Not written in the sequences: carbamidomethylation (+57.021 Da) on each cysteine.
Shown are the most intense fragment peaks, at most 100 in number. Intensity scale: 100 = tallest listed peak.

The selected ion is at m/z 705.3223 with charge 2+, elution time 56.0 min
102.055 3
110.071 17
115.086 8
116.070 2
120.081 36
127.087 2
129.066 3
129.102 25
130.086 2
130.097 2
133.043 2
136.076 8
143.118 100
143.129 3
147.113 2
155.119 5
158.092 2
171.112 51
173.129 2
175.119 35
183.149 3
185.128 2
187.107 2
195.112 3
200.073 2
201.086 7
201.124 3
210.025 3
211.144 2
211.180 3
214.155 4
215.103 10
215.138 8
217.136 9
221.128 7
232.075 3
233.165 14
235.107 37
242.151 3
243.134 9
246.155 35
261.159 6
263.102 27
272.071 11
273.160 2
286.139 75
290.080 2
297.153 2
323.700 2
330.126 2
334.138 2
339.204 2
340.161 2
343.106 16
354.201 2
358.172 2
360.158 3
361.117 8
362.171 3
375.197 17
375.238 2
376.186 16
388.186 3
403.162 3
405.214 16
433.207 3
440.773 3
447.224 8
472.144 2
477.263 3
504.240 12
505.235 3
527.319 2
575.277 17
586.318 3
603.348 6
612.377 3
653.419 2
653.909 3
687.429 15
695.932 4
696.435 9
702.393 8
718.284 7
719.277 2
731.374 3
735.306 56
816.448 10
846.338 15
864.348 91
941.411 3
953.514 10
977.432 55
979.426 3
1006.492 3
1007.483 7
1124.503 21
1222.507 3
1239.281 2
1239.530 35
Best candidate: AVDFLECAEEAR
How sure: almost certain
Could also be: -
Modifications: only the fixed ones; Calculated monoisotopic mass: 1408.6293 Da; Explained intensity: 77%; Source protein: Plasminogen activator inhibitor 2 (SERPINB2, P05120); Observed mass: 1408.630 Da
Ions assigned: imm E 102.06, imm F 120.08, imm C(cam) 133.04, a2 143.12, y1-NH3 158.09, b2 171.11, y1 175.12, internal VD-CO 187.11, internal AE 201.09, internal VD 215.10, internal LE-CO 215.14, internal CA 232.08, internal FL-CO 233.17, internal DF-CO 235.11, internal LE 243.13, y2 246.16, internal FL 261.16, internal DF 263.10, internal EC-H2O 272.07, b3 286.14, internal EC 290.08, internal AEE 330.13, internal ECA-H2O 343.11, y3-NH3 358.17, internal ECA 361.12, internal VDF 362.17, y3 375.20, internal DFL 376.19, internal LEC 403.16, a4 405.21, b4 433.21, y4 504.24, y5 575.28, y6-NH3 718.28, y6 735.31, y7-H2O 846.34, y7 864.35, y8 977.43, y9 1124.50, y10-NH3 1222.51, y10 1239.53

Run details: Species sampled: Homo sapiens. Conditions of this sample: material: PBMC supernatant (secretome). The fragmentation method was HCD.